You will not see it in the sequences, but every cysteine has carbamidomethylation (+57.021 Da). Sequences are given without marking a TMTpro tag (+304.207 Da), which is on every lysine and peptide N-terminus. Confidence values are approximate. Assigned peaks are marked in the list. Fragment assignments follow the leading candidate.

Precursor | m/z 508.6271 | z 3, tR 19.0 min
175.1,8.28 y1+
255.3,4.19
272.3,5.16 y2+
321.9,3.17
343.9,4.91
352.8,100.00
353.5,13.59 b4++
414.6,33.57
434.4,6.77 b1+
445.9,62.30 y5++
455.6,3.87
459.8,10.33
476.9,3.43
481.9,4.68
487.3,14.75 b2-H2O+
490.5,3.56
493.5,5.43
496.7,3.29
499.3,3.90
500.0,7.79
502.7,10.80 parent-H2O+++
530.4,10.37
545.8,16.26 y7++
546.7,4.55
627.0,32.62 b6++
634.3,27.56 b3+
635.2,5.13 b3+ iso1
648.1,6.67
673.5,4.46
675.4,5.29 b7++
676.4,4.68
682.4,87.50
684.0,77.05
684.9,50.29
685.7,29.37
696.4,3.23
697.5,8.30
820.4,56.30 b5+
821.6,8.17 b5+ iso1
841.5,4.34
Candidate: EAEADKPR, 0.99
Modifications: only the fixed ones
Molecular formula: C53[13C]14H112N14[15N]4O21
Monoisotopic mass: 1522.8601 Da
Error: -0.4 ppm
Matched intensity: 36%
Backbone bonds with an ion: 6 of 7
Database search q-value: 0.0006
From protein: Ribosome biogenesis protein NOP53 (NOP53, Q9NZM5)
Position in protein: 397-404
Measured neutral mass: 1522.859 Da
Stretches of unproven order: A2-E3

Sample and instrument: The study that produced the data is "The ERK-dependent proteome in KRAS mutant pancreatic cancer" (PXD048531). The sample was obtained from Homo sapiens. Recorded for this sample: material: cultured cells; health: pancreatic ductal adenocarcinoma (KRAS mutant); extract: total peptides (global proteome); multiplexed conditions: SCH772984 1 uM vs vehicle (DMSO), 1 h and 24 h; fraction: 8. The protease here was trypsin. Fragmentation was carried out by CID, with Orbitrap Fusion Lumos as the instrument. Fragment m/z values are accurate only to about 0.5.